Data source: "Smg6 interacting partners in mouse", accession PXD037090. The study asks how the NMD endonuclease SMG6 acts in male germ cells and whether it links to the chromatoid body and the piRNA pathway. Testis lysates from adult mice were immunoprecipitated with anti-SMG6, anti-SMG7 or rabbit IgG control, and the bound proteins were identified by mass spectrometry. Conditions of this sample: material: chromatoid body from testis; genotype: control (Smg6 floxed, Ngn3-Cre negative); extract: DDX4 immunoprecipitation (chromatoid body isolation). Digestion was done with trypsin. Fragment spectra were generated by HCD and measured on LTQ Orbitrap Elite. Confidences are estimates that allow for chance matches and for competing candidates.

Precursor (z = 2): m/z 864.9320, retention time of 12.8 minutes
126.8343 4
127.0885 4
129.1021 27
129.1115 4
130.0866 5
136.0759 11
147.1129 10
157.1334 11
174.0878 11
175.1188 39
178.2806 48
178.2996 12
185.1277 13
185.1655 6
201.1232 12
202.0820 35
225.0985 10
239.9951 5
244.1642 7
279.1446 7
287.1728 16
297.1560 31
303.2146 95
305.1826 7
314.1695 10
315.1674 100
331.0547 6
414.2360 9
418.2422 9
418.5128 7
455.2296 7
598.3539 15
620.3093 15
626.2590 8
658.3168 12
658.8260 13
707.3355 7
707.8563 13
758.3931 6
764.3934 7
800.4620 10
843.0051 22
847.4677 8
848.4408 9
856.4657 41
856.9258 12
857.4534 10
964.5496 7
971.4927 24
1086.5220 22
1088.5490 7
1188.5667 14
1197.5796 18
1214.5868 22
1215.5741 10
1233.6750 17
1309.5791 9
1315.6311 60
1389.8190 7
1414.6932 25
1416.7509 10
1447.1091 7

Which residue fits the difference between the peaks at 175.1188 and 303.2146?
Observed 128.0958, residue mass 128.0950, matched to lysine (K).

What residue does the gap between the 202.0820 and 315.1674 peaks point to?
The difference is 113.0854, which corresponds to leucine or isoleucine (L/I), residue mass 113.0841.

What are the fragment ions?
immonium Y (136.0759) | a2 (174.0878) | y1 (175.1188) | internal SL (201.1232) | b2 (202.0820) | a3 (287.1728) | b3-H2O (297.1560) | y2 (303.2146) | b3 (315.1674) | b4 (414.2360) | y3 (418.2422) | y10(2+) (658.3168) | y11(2+) (707.8563) | y12(2+) (764.3934) | y6 (856.4657) | y7 (971.4927) | y8 (1086.5220) | y9 (1214.5868) | y10 (1315.6311) | y11 (1414.6932)

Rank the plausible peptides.
1) NSLVTQDDYFKDKR 99%

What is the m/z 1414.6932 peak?
The signal at m/z 1414.6932 corresponds to y11, namely the last 11 residues (VTQDDYFKDKR), charge 1+.

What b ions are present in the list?
b2, b3 and b4.